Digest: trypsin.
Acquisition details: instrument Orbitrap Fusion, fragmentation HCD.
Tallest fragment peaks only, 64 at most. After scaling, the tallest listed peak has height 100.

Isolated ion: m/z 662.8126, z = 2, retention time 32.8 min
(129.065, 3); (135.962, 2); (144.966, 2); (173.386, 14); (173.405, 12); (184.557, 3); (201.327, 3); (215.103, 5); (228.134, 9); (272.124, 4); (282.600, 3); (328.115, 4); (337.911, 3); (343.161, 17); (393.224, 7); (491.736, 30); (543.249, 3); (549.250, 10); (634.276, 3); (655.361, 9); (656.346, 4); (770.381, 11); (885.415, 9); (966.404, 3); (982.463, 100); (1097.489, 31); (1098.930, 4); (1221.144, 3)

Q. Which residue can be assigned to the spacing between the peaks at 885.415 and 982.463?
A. A gap of 97.048 fits proline (P), residue mass 97.053.

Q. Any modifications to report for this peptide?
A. Nope.

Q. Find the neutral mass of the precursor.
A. Taking the proton mass 1.00728 off the m/z and then multiplying by 2 gives 1323.611 Da.

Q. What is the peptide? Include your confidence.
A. {"AGVDPDDYVAFR": "99%"}

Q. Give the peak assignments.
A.
* 129.065 = b2
* 215.103 = VD internal
* 228.134 = b3
* 272.124 = GVD internal
* 328.115 = DPD internal
* 343.161 = b4
* 393.224 = y3
* 491.736 = y8²⁺
* 549.250 = y9²⁺
* 655.361 = y5
* 770.381 = y6
* 885.415 = y7
* 982.463 = y8
* 1097.489 = y9

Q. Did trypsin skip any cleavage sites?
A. Missed sites: 0.

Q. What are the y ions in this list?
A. y3, y5, y6, y7, y8 and y9.

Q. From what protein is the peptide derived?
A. Zeta-carotene-forming phytoene desaturase (carA2, A0A0D8FYS7), residues 71 to 82.